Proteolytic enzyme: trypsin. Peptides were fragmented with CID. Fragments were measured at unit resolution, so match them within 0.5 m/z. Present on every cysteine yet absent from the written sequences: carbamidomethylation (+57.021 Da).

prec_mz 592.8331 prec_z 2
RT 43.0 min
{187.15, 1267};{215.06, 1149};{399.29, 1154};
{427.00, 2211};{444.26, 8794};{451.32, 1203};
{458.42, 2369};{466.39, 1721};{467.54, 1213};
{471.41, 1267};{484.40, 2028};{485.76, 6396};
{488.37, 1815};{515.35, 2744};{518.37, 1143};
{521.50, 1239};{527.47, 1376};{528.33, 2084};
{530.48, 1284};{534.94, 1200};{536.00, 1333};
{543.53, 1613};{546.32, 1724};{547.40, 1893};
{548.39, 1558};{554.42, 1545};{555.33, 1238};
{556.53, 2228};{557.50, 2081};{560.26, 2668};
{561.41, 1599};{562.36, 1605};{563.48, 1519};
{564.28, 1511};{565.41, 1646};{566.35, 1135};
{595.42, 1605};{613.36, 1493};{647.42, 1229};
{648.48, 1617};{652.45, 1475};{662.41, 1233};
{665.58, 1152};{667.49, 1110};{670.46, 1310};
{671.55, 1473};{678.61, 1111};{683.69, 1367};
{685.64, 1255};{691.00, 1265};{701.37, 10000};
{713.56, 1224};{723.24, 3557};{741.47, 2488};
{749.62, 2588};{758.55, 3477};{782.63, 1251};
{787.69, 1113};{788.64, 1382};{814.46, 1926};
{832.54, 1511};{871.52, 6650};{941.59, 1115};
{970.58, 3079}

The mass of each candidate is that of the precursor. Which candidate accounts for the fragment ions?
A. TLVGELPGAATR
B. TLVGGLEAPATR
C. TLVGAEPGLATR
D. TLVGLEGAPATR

Candidate D: TLVGLEGAPATR. Compare the matched b and y ions: 7 for A, 9 for B, 5 for C and 12 for D.

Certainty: 0.99
Assignments:
a2	187.15
b2	215.06
y4	444.26
b5-H2O	466.39
b5	484.40
y10^2+	485.76
y5	515.35
b6-H2O	595.42
b6	613.36
b7-H2O	652.45
b7	670.46
y7	701.37
b8	741.47
y8	814.46
y9	871.52
y10	970.58